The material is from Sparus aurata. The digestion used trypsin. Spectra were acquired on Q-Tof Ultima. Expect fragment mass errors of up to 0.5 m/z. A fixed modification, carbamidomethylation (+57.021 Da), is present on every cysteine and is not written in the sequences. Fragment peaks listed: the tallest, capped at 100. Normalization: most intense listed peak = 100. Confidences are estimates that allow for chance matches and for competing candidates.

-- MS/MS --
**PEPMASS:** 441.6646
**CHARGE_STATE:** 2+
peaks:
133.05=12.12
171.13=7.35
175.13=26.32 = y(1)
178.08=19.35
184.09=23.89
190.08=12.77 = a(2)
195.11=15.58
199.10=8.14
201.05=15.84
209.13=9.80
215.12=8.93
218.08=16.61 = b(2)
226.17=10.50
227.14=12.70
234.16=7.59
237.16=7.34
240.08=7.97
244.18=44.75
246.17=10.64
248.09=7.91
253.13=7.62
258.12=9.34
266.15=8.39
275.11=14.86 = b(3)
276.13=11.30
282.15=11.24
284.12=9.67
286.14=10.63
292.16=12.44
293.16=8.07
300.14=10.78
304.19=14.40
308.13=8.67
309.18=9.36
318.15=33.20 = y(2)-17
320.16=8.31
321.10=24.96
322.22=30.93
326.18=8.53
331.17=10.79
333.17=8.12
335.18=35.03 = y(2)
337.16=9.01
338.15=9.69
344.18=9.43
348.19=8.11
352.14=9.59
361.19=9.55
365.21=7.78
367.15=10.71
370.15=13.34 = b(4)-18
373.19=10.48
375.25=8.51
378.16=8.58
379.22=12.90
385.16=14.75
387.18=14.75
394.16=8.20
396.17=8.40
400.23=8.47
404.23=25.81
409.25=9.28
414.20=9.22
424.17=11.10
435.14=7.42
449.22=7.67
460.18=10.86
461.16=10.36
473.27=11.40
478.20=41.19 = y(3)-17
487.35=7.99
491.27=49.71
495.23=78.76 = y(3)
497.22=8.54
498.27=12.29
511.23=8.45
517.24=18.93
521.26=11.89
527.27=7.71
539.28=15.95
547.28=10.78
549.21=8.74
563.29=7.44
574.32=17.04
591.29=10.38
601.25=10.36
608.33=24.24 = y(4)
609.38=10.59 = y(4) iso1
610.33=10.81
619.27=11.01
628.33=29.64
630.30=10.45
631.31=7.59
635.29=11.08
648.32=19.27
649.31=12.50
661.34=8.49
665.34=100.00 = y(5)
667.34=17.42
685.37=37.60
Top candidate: GCGLCCR
Chance of being right: 0.50
Competing matches: GCGICCR (0.50)
Precursor neutral mass: 881.315 Da